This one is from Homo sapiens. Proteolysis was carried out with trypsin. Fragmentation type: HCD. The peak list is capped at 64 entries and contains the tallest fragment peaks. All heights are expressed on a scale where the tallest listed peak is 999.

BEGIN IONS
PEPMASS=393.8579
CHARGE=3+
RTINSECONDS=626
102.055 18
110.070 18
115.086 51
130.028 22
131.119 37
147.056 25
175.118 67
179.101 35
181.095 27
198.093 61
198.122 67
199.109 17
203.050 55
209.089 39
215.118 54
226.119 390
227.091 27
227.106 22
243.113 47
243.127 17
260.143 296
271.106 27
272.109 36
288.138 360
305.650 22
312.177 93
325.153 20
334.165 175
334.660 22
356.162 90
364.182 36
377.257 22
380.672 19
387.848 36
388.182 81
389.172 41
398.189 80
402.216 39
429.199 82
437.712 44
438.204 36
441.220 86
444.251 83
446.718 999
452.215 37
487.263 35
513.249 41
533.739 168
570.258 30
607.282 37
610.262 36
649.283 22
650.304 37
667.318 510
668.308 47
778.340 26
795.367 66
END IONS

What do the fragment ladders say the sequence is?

Neutral precursor mass: 1178.552 Da, from m/z 393.8579 at charge 3+.

y ladder, starting at 19.018 for water plus a proton, read from the C-terminus:
y1 175.118: +156.100 = R
y2 312.177: +137.059 = H
y3 441.220: +129.043 = E
y4 570.258: +129.038 = E
y5 667.318: +97.060 = P
y6 795.367: +128.049 = Q
From the last y ion to the intact peptide (MH+): 384.19 = a stretch that the mass alone does not identify

b-ion series, N-terminus onward, starting at 1.007 (a proton):
b2 288.138: +287.131 = a gap that may be M + R, or T + W (this step gives no order)
b4 513.249: +225.111 = a gap that may be P + Q (this step gives no order)

Across the two ladders, b 288.138 to the complement of y 795.367: 97.06 = P

Putting the steps together: <gap 287.131>PQPEEHR. This is not a full sequence.

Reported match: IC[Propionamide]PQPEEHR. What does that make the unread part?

- IC[Propionamide]: calculated 287.130, observed 287.131
Calculated mass 1178.550 Da; observed 1178.552 Da.

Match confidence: 0.90
Annotated peaks: 102.055 -> E immonium, 110.070 -> H immonium, 175.118 -> y1, 198.122 -> internal-PQ-CO, 226.119 -> internal-PQ, 260.143 -> a2, 288.138 -> b2, 312.177 -> y2, 325.153 -> y5-H2O++, 334.165 -> y5++, 356.162 -> y8+++, 387.848 -> precursor-H2O+++, 388.182 -> precursor-NH3+++, 398.189 -> y6++, 437.712 -> y7-H2O++, 438.204 -> y7-NH3++, 441.220 -> y3, 446.718 -> y7++, 452.215 -> internal-PQPE, 513.249 -> b4, 533.739 -> y8++, 570.258 -> y4, 667.318 -> y5, 778.340 -> y6-NH3, 795.367 -> y6